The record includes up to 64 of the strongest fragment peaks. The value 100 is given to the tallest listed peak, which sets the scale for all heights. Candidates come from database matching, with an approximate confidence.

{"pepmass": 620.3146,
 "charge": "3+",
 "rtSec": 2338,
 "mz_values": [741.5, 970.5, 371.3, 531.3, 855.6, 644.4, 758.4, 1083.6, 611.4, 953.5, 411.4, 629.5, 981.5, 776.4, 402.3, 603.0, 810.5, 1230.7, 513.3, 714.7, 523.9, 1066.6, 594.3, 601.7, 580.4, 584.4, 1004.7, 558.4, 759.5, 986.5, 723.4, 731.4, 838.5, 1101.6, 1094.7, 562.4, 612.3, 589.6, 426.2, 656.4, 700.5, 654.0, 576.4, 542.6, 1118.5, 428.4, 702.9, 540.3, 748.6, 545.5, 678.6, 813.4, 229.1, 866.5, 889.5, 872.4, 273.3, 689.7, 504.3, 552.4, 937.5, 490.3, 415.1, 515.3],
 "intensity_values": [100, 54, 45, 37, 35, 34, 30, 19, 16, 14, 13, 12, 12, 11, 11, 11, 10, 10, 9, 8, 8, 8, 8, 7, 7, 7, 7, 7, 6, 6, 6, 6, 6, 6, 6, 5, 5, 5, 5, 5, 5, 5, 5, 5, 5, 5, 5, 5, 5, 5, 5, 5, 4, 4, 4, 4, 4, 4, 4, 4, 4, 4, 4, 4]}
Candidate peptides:
1. NGTGIDAFIDNPIENLR [99%]
Mods: none
Formula: C80H127N23O28
Calculated monoisotopic mass: 1857.9221 Da
Error: -0.1 ppm
Explained intensity: 67%
Bond coverage: 9 of 16
Neutral mass: 1857.922 Da
Residues the ladder does not order: N1-D6, N15-R17
Explained peaks: 402.3 (y3), 531.3 (y4), 644.4 (y5), 741.5 (y6), 371.3 (y6²⁺), 855.6 (y7), 428.4 (y7²⁺), 970.5 (y8), 1083.6 (y9), 1230.7 (y10), 558.4 (b6), 629.5 (b7), 776.4 (b8), 889.5 (b9), 1118.5 (b11), 513.3 (y4-H2O), 723.4 (y6-H2O), 838.5 (y7-NH3), 953.5 (y8-NH3), 1066.6 (y9-NH3), 426.2 (b5-NH3), 540.3 (b6-H2O), 758.4 (b8-H2O), 872.4 (b9-NH3), 986.5 (b10-H2O), 759.5 (b8-H2O 13C)

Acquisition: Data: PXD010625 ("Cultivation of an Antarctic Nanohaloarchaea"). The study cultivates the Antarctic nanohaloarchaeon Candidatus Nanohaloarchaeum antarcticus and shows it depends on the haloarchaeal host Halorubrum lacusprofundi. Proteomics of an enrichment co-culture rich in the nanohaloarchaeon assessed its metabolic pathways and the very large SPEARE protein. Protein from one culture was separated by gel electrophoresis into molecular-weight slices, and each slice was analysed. The sample: run type: fraction series; organism: Candidatus Nanohaloarchaeum antarcticus with Halorubrum lacusprofundi (enrichment co-culture); material: cells (whole cell protein extract); extract: SDS-PAGE gel slice, in-gel trypsin digest; fraction: gel slice 52-95 kDa. Digestion enzyme: trypsin. Measurements were performed with Orbitrap Fusion Lumos as the instrument. The fragment scans are low resolution (about ±0.5 m/z).